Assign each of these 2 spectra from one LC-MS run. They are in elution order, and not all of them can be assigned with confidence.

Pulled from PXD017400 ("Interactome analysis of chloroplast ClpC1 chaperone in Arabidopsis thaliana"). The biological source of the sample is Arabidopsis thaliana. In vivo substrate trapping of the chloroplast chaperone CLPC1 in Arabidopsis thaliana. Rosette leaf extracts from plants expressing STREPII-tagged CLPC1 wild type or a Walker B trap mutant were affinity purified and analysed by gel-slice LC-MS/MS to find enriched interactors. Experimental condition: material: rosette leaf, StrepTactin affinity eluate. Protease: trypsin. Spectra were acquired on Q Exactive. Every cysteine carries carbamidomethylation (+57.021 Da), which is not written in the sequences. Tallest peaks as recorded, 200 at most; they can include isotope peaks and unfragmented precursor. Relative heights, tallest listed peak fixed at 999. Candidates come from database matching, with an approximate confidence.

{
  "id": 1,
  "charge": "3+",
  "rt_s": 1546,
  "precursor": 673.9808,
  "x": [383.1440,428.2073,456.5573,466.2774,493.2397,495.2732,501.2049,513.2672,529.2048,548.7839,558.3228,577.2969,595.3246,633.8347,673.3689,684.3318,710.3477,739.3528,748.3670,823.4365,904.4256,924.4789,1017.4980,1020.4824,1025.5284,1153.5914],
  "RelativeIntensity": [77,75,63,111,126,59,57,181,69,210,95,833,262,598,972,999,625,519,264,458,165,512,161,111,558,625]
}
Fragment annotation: nothing assigned
Candidate sequences: not identified

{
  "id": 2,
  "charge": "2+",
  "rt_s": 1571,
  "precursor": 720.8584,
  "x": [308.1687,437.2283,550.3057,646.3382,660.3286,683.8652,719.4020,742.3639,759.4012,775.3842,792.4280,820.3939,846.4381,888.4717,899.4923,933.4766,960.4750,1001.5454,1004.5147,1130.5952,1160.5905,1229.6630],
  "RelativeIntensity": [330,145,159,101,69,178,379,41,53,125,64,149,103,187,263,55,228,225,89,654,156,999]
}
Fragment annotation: nothing assigned
Candidate sequences: not identified